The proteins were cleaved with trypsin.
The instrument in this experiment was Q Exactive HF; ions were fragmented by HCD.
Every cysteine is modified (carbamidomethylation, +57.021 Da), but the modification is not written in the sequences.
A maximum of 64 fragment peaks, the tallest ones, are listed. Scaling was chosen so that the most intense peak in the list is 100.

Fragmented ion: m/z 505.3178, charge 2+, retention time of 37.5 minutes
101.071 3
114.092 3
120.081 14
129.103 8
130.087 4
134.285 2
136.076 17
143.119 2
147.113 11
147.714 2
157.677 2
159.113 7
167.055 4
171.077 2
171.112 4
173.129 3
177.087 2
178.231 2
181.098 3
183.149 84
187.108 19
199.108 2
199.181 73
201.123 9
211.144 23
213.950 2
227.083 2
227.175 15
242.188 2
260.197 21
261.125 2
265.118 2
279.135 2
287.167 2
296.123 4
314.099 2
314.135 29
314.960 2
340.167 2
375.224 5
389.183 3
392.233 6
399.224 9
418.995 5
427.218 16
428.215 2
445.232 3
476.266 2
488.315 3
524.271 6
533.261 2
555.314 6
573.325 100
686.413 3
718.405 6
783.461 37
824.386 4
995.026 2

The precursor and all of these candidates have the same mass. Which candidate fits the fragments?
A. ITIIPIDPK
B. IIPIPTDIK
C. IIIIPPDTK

Candidate B. Number of matched b and y ions: 1 for A, 10 for B and 4 for C.

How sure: high, 99%
Peaks accounted for: 147.11 (y(1)); 260.20 (y(2)); 375.22 (y(3)); 476.27 (y(4)); 573.33 (y(5)); 287.17 (y(5)²⁺); 686.41 (y(6)); 783.46 (y(7)); 392.23 (y(7)²⁺); 227.18 (b(2)); 129.10 (y(1)-H2O); 130.09 (y(1)-NH3); 242.19 (y(2)-H2O); 555.31 (y(5)-H2O); 199.18 (a(2)); 171.11 (PT-CO internal); 181.10 (PT-H2O internal); 183.15 (IP-CO internal); 199.11 (PT internal); 211.14 (IP internal); 296.12 (PTD-H2O internal); 314.14 (PTD internal); 427.22 (IPTD internal); 524.27 (PIPTD internal)